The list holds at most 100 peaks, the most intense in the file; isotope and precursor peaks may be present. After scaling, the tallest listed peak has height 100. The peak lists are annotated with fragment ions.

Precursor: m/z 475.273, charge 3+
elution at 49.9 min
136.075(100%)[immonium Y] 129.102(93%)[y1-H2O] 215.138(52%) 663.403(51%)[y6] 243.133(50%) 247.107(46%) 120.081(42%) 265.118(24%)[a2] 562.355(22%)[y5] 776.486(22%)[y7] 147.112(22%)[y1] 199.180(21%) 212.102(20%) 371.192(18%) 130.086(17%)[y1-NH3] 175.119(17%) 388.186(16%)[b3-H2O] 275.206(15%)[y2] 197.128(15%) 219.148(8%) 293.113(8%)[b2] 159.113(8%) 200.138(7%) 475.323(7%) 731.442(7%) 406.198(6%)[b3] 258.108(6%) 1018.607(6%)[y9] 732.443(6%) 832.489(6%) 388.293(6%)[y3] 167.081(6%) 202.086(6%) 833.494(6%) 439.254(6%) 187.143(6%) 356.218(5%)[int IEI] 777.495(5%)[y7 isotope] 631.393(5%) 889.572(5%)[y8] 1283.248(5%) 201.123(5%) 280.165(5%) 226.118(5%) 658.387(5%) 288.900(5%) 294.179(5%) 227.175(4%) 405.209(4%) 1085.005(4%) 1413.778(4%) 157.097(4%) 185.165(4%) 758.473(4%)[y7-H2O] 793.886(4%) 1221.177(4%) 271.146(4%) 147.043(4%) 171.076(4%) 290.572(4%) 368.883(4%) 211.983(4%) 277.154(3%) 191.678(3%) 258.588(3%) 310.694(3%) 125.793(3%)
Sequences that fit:
#1 EYIEIITSSIKK [confident, 99%]
Modified residues: none | Molecular formula: C65H110N14O21 | Calculated monoisotopic mass: 1422.7970 Da | Explained intensity: 47% | Backbone bonds with an ion: 9 of 11 | Organism: Mus musculus | Measured neutral mass: 1422.797 Da | Order taken from the database: E1-Y2

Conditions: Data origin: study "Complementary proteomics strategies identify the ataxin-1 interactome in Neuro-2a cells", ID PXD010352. Organism(s): Mus musculus. The study maps proximal and interacting proteins of polyglutamine-expanded ataxin-1[85Q] in mouse Neuro-2a neuroblastoma cells, using BioID proximity biotinylation and GFP-trap affinity purification, under control conditions and after arsenite stress. Background proteins came from untransfected cells (BioID) or GFP-only cells (GFP-trap), with biological triplicates. Recorded for this sample: strain: Neuro-2a; material: cell lysate pulldown; genotype: GFP-ataxin-1[85Q] expression; treatment: arsenite; dose: 300 uM; time: 1 h arsenite after 24 h transfection; extract: GFP-trap pulldown. The digest was prepared with trypsin. Instrument used: Q Exactive.